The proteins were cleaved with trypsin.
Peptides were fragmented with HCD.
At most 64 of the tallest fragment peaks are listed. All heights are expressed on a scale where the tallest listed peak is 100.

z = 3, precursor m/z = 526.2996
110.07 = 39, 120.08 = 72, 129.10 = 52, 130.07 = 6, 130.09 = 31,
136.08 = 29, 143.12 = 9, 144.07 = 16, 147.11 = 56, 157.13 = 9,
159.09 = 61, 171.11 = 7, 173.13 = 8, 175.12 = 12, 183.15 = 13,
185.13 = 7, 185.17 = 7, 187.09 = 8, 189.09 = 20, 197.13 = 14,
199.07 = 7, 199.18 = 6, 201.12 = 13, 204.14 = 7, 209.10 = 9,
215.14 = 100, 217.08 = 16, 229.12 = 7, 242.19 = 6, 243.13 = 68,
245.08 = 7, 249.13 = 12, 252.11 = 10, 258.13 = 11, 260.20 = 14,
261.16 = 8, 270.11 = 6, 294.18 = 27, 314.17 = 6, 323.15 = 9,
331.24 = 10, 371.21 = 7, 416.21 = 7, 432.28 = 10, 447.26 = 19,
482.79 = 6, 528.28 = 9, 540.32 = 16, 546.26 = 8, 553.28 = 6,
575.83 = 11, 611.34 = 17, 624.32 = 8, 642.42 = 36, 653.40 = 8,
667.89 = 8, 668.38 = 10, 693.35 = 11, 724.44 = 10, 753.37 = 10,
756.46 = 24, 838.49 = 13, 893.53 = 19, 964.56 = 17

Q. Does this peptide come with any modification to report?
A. None.

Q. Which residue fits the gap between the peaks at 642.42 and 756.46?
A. Peak-to-peak difference 114.04; matches asparagine (N), residue mass 114.04.

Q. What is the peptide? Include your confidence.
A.
1. LELAWAHNPLTALK (prob. 99%)

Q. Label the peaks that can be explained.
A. 147.11 y1+, 260.20 y2+, 331.24 y3+, 432.28 y4+, 642.42 y6+, 756.46 y7+, 893.53 y8+, 447.26 y8++, 964.56 y9+, 482.79 y9++, 575.83 y10++, 611.34 y11++, 667.89 y12++, 243.13 b2+, 129.10 y1-H2O+, 130.09 y1-NH3+, 242.19 y2-H2O+, 215.14 a2+, 157.13 int. LA-CO, 185.13 int. LA, 209.10 int. AH, 252.11 int. HN, 258.13 int. AW, 314.17 int. ELA, 323.15 int. AHN, 371.21 int. LAW, 110.07 imm H, 159.09 imm W, 668.38 y12++ M+1

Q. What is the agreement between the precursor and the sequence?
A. The mass error is -0.2 ppm, as the calculated m/z is 526.2997.

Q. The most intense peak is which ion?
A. m/z 215.14 = a2+; the first 2 residues (LE), charge 1+, minus CO.